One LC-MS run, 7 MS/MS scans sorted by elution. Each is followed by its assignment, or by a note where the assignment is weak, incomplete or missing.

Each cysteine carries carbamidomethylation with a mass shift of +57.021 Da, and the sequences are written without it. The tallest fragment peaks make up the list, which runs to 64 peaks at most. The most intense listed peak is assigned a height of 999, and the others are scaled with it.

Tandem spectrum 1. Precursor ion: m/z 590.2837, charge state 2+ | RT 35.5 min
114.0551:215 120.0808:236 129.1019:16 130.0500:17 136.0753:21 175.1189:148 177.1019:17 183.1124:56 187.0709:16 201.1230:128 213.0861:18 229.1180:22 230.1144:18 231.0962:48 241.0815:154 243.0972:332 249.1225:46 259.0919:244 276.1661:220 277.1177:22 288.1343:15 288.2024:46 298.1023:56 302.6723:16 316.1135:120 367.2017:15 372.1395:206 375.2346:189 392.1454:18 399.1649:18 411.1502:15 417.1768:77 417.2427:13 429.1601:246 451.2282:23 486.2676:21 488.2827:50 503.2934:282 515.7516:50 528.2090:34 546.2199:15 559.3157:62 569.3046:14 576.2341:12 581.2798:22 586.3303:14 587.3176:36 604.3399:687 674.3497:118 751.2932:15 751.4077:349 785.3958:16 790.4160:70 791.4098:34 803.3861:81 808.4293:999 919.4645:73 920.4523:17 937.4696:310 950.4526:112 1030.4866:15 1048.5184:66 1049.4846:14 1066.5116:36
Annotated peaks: 175.12 -> y1 +R, 276.17 -> y2 +T, 375.23 -> y3 +V, 503.29 -> y4 +Q, 604.34 -> y5 +T, 302.67 -> y5^2+, 751.41 -> y6 +F, 808.43 -> y7 +G, 937.47 -> y8 +E, 1066.51 -> y9 +E, 114.06 -> b1 +[+42.0106]-A, 243.10 -> b2 +E, 372.14 -> b3 +E, 429.16 -> b4 +G, 576.23 -> b5 +F, 486.27 -> y4-NH3, 586.33 -> y5-H2O, 587.32 -> y5-NH3, 367.20 -> y6-H2O^2+, 790.42 -> y7-H2O, 791.41 -> y7-NH3, 919.46 -> y8-H2O, 920.45 -> y8-NH3, 1049.48 -> y9-NH3, 411.15 -> b4-H2O, 581.28 -> precursor-H2O^2+, 183.11 -> internal VT-H2O, 187.07 -> internal EG, 201.12 -> internal VT, 230.11 -> internal TQ, 231.10 -> internal EE-CO, 241.08 -> internal EE-H2O, 249.12 -> internal FT, 259.09 -> internal EE, 298.10 -> internal EEG-H2O, 316.11 -> internal EEG, 120.08 -> imm F
Hits: {"[+42.0106]-AEEGFTQVTR": 0.99}
Chemical formula: C50H78N14O19; Calculated mass: 1178.5568 Da; Precursor mass error: -3.3 ppm; Taxon: Homo sapiens; Observed mass: 1178.553 Da

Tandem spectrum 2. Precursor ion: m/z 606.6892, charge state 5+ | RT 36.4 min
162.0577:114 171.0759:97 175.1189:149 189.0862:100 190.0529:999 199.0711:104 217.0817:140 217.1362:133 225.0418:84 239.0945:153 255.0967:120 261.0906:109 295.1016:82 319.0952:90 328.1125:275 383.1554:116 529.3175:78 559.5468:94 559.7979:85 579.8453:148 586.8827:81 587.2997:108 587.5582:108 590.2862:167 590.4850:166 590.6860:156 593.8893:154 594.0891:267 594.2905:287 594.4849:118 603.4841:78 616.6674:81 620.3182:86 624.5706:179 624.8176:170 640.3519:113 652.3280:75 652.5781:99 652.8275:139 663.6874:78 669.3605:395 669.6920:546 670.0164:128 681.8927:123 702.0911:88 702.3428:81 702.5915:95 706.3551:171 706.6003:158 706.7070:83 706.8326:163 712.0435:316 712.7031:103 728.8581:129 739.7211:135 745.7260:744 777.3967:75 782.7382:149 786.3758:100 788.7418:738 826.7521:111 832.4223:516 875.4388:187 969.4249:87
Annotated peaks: 175.12 -> y1 +R, 529.32 -> y9^2+, 579.85 -> y10^2+ +T, 681.89 -> y12^2+ +GF, 616.67 -> y16^3+, 640.35 -> y17^3+ +A, 669.36 -> y18^3+ +S, 712.04 -> y19^3+ +Q, 745.73 -> y20^3+ +T, 788.74 -> y21^3+ +E, 832.42 -> y22^3+ +M, 875.44 -> y23^3+ +E, 190.05 -> b1 +[+42.0106]-M[+15.9949], 319.10 -> b2 +E, 255.10 -> b2-CH4SO, 162.06 -> a1, 593.89 -> precursor-CH4SO^5+, 189.09 -> internal ES-CO, 199.07 -> internal ES-H2O, 217.08 -> internal ES, 261.09 -> internal EM, 594.09 -> precursor-CH4SO^5+ isotope, 594.29 -> precursor-CH4SO^5+ 2nd isotope, 669.69 -> y18^3+ isotope
Hits: {"[+42.0106]-M[+15.9949]ESEMETQSARAEEGFTQVTRKGGRR": 0.95}
Chemical formula: C121H201N41O46S2; Calculated mass: 3028.4091 Da; Precursor mass error: +0.2 ppm; Taxon: Homo sapiens; Observed mass: 3028.410 Da

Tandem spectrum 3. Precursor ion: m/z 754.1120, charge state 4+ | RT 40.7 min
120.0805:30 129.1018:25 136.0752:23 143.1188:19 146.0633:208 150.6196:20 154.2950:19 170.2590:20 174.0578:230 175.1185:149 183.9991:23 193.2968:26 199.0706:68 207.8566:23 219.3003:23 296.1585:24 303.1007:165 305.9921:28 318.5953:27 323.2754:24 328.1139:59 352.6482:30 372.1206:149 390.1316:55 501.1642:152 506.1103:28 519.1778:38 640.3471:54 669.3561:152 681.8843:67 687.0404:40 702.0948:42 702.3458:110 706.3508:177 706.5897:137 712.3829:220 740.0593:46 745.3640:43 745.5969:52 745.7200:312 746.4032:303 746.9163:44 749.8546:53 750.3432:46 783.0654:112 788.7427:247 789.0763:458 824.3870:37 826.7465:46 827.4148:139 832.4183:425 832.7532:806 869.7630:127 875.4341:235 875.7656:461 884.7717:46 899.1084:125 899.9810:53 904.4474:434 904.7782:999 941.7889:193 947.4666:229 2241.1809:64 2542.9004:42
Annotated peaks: 175.12 -> y1 +R, 681.88 -> y12^2+, 746.40 -> y13^2+ +E, 640.35 -> y17^3+, 669.36 -> y18^3+ +S, 745.72 -> y20^3+ +TQ, 788.74 -> y21^3+ +E, 832.42 -> y22^3+ +M, 875.43 -> y23^3+ +E, 904.45 -> y24^3+ +S, 947.47 -> y25^3+ +E, 174.06 -> b1 +[+42.0106]-M, 303.10 -> b2 +E, 390.13 -> b3 +S, 519.18 -> b4 +E, 372.12 -> b3-H2O, 501.16 -> b4-H2O, 146.06 -> a1, 749.85 -> precursor-NH3^4+, 120.08 -> imm F, 789.08 -> y21^3+ isotope, 832.75 -> y22^3+ isotope, 875.77 -> y23^3+ isotope, 904.78 -> y24^3+ isotope
Hits: {"[+42.0106]-MESEMETQSARAEEGFTQVTRKGGRR": 0.90}
Chemical formula: C121H201N41O45S2; Calculated mass: 3012.4142 Da; Precursor mass error: +1.6 ppm; Taxon: Homo sapiens; Observed mass: 3012.419 Da

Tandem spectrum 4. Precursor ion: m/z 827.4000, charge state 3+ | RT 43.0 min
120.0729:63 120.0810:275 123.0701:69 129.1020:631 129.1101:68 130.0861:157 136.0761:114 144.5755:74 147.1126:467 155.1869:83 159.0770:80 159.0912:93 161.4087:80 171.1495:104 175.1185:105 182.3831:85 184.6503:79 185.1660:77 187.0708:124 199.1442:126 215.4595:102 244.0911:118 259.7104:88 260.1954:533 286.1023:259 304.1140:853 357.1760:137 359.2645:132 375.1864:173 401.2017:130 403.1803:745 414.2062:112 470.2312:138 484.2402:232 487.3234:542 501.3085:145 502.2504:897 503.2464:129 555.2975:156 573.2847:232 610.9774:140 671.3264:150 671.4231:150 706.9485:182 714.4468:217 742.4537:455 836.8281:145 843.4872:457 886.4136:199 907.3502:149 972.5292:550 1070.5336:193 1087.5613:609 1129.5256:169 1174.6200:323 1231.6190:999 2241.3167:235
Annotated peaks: 147.11 -> y1 +K, 260.20 -> y2 +L, 359.26 -> y3 +V, 487.32 -> y4 +Q, 714.45 -> y6 +NI, 843.49 -> y7 +E, 972.53 -> y8 +E, 1087.56 -> y9 +D, 1231.62 -> y11 +GS, 304.11 -> b3 +TSD, 403.18 -> b4 +V, 502.25 -> b5 +V, 129.10 -> y1-H2O, 130.09 -> y1-NH3, 1070.53 -> y9-NH3, 671.33 -> y12-H2O^2+, 286.10 -> b3-H2O, 484.24 -> b5-H2O, 375.19 -> a4, 159.08 -> internal GE-CO, 171.15 -> internal VV-CO, 187.07 -> internal GE, 199.14 -> internal VV, 244.09 -> internal DQ, 357.18 -> internal ENI, 401.20 -> internal SDVV, 120.08 -> imm F
Hits: {"TSDVVVAGEFDQGSDEENIQVLK selected as M+1": 0.90}
Chemical formula: C105H167N27O42; Calculated mass: 2478.1762 Da; Observed mass: 2479.178 Da (M+1 peak)

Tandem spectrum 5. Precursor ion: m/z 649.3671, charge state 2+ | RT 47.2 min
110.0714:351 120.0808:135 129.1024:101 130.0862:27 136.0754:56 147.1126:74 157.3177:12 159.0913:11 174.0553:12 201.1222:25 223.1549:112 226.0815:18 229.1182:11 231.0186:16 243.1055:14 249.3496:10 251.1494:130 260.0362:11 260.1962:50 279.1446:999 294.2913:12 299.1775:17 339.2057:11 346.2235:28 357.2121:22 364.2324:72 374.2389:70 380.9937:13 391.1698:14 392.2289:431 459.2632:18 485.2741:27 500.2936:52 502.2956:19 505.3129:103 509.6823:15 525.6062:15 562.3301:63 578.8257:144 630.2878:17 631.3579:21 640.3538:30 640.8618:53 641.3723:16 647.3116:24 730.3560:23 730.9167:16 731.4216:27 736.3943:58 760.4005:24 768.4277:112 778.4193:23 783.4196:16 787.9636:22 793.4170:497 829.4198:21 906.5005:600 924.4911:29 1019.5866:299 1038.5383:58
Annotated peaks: 147.11 -> y1 +K, 260.20 -> y2 +I, 374.24 -> y3 +N, 502.30 -> y4 +Q, 736.39 -> y6 +SF, 793.42 -> y7 +G, 906.50 -> y8 +L, 1019.59 -> y9 +I, 578.83 -> y10^2+ +H, 279.14 -> b2 +[+42.0106]-VH, 392.23 -> b3 +I, 505.31 -> b4 +L, 562.33 -> b5 +G, 924.49 -> b8 +SFQ, 1038.54 -> b9 +N, 129.10 -> y1-H2O, 130.09 -> y1-NH3, 357.21 -> y3-NH3, 485.27 -> y4-NH3, 631.36 -> b6-H2O, 778.42 -> b7-H2O, 251.15 -> a2, 364.23 -> a3, 640.35 -> precursor-H2O^2+, 110.07 -> imm H, 120.08 -> imm F
Hits: {"[+42.0106]-VHILGSFQNIK": 0.99}
Chemical formula: C60H96N16O16; Calculated mass: 1296.7190 Da; Precursor mass error: +0.5 ppm; Taxon: Homo sapiens; Observed mass: 1296.720 Da

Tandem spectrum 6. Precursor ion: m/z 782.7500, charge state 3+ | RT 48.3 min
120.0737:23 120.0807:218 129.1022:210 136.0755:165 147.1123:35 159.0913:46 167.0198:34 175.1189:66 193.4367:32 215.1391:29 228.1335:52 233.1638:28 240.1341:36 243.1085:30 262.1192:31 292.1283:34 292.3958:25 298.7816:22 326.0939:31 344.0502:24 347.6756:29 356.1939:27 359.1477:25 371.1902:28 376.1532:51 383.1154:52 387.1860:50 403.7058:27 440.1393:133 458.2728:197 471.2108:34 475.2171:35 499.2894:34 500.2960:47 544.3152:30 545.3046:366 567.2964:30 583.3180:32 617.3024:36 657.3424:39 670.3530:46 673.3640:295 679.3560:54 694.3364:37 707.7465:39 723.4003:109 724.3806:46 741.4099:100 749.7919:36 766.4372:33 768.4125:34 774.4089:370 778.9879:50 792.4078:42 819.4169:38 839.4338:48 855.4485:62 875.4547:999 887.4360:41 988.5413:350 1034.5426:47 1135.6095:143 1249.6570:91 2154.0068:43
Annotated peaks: 175.12 -> y1 +R, 458.27 -> y4 +PSV, 545.30 -> y5 +S, 673.36 -> y6 +Q, 774.41 -> y7 +T, 875.45 -> y8 +T, 988.54 -> y9 +L, 1135.61 -> y10 +F, 1249.66 -> y11 +N, 387.19 -> b3 +EKE, 741.41 -> b6 +QLI, 855.45 -> b7 +N, 679.36 -> b11^2+, 240.13 -> b2-H2O, 723.40 -> b6-H2O, 724.38 -> b6-NH3, 670.35 -> b11-H2O^2+, 215.14 -> internal LT, 228.13 -> internal IN, 243.11 -> internal QN, 262.12 -> internal NF, 356.19 -> internal NLQ, 371.19 -> internal EQL, 499.29 -> internal KEQL, 120.08 -> imm F, 500.30 -> internal KEQL isotope
Hits: {"EKEQLINLQNFLTTQSPSVR selected as M+1": 0.80, "EKEQLINLQ[+0.9840]NFLTTQSPSVR": 0.10}
The extra dalton could be deamidation or an isotope peak.
Taxon: Homo sapiens; Observed mass: 2345.228 Da (M+1 peak)

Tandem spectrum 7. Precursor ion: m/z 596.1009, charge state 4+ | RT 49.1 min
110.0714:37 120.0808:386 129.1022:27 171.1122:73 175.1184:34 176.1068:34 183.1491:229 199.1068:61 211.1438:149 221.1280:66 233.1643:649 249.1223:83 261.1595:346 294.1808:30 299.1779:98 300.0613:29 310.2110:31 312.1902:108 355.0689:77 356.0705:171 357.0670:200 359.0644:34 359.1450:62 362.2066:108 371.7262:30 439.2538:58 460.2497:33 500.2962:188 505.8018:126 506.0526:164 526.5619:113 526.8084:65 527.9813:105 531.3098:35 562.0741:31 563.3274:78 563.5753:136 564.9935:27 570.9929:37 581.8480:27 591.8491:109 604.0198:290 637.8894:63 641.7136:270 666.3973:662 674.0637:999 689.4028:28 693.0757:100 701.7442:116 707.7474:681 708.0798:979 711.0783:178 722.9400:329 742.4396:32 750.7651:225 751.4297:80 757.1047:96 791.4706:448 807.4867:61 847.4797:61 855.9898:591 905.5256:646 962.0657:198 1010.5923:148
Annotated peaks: 175.12 -> y1 +R, 637.89 -> y10^2+, 666.40 -> y11^2+ +G, 722.94 -> y12^2+ +L, 791.47 -> y13^2+ +H, 527.98 -> y13^3+, 855.99 -> y14^2+ +E, 570.99 -> y14^3+, 905.53 -> y15^2+ +V, 604.02 -> y15^3+, 962.07 -> y16^2+ +I, 641.71 -> y16^3+, 1010.59 -> y17^2+ +P, 674.06 -> y17^3+, 505.80 -> y17^4+, 707.75 -> y18^3+ +T, 261.16 -> b2 +IF, 362.21 -> b3 +T, 847.48 -> y14-NH3^2+, 460.25 -> b8-H2O^2+, 233.16 -> a2, 591.85 -> precursor-NH3^4+, 171.11 -> internal LG, 183.15 -> internal PI-CO, 199.11 -> internal TP, 211.14 -> internal PI, 221.13 -> internal FT-CO, 249.12 -> internal FT, 294.18 -> internal TPI-H2O, 310.21 -> internal PIV, 312.19 -> internal TPI, 439.25 -> internal PIVE, 110.07 -> imm H, 120.08 -> imm F, 506.05 -> y17^4+ isotope, 708.08 -> y18^3+ isotope
Hits: {"IFTPIVEHLGLQIRFNLKSR": 0.99}
Chemical formula: C111H181N31O27; Calculated mass: 2380.3743 Da; Precursor mass error: +0.1 ppm; Taxon: Homo sapiens; Observed mass: 2380.374 Da

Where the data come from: The sample derives from Homo sapiens. The protease here was trypsin. Ion dissociation was performed by HCD.